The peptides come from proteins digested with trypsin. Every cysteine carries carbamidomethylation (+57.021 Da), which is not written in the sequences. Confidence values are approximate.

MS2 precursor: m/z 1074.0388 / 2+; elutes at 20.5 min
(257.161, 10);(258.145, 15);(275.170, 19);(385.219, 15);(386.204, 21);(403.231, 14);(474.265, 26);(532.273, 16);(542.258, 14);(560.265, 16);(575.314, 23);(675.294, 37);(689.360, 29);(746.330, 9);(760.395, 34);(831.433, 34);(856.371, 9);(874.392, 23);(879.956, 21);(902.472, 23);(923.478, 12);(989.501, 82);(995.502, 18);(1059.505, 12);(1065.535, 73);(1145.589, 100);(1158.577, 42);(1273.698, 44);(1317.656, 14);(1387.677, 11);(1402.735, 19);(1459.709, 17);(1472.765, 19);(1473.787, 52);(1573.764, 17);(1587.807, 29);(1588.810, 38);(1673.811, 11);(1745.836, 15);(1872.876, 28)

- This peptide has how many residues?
  23 residues in total.

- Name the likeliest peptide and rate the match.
  TGGSSGIDAQKGVSAAANTAQQK
Probability correct: 99%
Competing matches: none close

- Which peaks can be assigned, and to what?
  257.161  y2-H2O
258.145  y2-NH3
275.170  y2
385.219  y3-H2O
386.204  y3-NH3
403.231  y3
474.265  y4
532.273  a7
542.258  b7-H2O
560.265  b7
575.314  y5
675.294  b8
689.360  y6
746.330  b9
760.395  y7
831.433  y8
856.371  b10-H2O
874.392  b10
902.472  y9
989.501  y10
1059.505  b12
1065.535  parent-NH3²⁺
1145.589  y12
1158.577  b13
1273.698  y13
1387.677  b16
1472.765  y15
1587.807  y16
1588.810  y16 isotope
1673.811  b19
1872.876  b21

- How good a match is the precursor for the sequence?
  The calculated m/z comes out at 1074.0380, for an error of +0.7 ppm.

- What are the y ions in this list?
  y2, y3, y4, y5, y6, y7, y8, y9, y10, y12, y13, y15 and y16.